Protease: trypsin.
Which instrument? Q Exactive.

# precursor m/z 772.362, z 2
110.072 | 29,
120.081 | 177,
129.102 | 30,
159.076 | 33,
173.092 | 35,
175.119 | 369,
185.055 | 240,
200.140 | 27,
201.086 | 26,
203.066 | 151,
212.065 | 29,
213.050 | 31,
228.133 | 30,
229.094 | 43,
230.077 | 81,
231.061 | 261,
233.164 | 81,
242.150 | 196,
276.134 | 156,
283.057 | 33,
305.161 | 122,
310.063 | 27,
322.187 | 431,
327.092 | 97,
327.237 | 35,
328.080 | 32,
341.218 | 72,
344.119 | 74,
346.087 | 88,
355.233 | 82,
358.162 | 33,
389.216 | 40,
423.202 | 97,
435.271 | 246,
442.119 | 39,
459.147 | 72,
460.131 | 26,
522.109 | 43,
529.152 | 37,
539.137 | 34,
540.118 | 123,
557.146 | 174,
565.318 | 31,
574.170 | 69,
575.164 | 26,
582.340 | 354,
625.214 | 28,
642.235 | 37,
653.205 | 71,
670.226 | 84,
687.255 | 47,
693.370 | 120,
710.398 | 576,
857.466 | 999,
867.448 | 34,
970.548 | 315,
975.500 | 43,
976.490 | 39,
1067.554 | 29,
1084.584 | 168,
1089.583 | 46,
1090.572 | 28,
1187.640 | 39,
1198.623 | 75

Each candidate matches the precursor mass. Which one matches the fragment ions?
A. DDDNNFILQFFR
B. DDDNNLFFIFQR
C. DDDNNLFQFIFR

C
Looking at matched b and y ions, we get 10 for A, 11 for B and 13 for C.

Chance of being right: 99%
Explained peaks: 857.47 -> y6, 710.40 -> y5, 322.19 -> y2, 175.12 -> y1, 582.34 -> y4, 970.55 -> y7, 231.06 -> b2, 435.27 -> y3, 120.08 -> imm. F, 557.15 -> b5-NH3, 1084.58 -> y8, 276.13 -> int FQ, 203.07 -> a2, 305.16 -> y2-NH3, 693.37 -> y5-NH3, 423.20 -> int FQF, 346.09 -> b3, 670.23 -> b6-NH3, 230.08 -> int DN, 344.12 -> int DNN, 459.15 -> int DDNN, 574.17 -> b5, 687.26 -> b6, 229.09 -> int NN, 389.22 -> int LFQ, 442.12 -> b4-H2O, 328.08 -> b3-H2O, 213.05 -> b2-H2O, 565.32 -> y4-NH3, 228.13 -> int NL, 200.14 -> int NL-CO, 460.13 -> b4